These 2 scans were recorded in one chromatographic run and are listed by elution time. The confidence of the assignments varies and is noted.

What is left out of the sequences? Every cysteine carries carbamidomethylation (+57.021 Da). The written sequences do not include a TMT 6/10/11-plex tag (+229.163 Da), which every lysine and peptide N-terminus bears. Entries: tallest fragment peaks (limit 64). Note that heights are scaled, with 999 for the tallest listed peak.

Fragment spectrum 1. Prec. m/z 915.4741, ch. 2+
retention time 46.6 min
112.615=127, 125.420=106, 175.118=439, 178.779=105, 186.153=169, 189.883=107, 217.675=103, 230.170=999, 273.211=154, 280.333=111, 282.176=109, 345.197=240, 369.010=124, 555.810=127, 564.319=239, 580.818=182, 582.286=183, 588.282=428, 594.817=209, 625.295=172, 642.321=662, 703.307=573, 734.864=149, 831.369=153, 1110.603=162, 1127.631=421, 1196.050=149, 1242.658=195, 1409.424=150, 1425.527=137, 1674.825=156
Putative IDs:
- DQDDQKPGPSER - firm
Molecular formula: C70[13C]8H126N20[15N]2O28 | Theoretical neutral mass: 1828.9321 Da | Explained intensity: 70% | Cleavages seen: 6 of 11 | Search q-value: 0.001 | Protein: Scaffold attachment factor B1 (SAFB, Q15424) | Position in protein: 538-549
Fragment annotation: 175.118: y1 +R; 642.321: y6; 1127.631: y8 +QK; 564.319: y8²⁺; 1242.658: y9 +D; 345.197: b1 +D; 588.282: b3 +QD; 703.307: b4 +D; 831.369: b5 +Q; 594.817: b6²⁺ +K; 625.295: y6-NH3; 1110.603: y8-NH3; 555.810: y8-NH3²⁺; 734.864: y11-NH3²⁺; 230.170: intact tag

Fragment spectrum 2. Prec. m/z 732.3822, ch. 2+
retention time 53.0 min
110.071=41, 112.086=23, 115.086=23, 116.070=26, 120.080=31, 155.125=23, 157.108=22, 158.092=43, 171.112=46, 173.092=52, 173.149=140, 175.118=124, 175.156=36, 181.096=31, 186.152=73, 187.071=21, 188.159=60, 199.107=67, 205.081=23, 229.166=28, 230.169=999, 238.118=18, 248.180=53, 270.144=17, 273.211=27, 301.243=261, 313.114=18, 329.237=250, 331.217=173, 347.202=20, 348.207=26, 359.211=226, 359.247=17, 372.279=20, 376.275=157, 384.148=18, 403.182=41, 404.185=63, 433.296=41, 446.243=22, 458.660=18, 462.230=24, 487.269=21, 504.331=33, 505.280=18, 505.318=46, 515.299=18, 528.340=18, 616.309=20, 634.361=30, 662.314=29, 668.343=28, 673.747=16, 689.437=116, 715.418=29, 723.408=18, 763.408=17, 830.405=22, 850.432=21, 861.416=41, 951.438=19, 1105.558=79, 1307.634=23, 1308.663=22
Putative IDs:
- EPSASEEEK - fair
Fragment annotation: 376.275: y1 +K; 505.318: y2 +E; 634.361: y3 +E; 763.408: y4 +E; 850.432: y5 +S; 1105.558: y8 +PSA; 359.211: b1 +E; 830.405: b6; 359.247: y1-NH3; 331.217: a1; 515.299: a3; 230.169: intact tag

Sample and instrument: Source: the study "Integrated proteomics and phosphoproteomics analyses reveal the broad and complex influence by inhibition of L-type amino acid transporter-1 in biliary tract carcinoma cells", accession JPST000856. Sample organism: Homo sapiens. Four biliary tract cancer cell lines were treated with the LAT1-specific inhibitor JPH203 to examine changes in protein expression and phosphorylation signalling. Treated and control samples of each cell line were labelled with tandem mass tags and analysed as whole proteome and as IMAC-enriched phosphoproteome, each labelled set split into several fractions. Recorded for this sample: strain: KKU-055; material: biliary tract cancer cells; extract: whole proteome. Digested with trypsin. Instrument used: Q Exactive.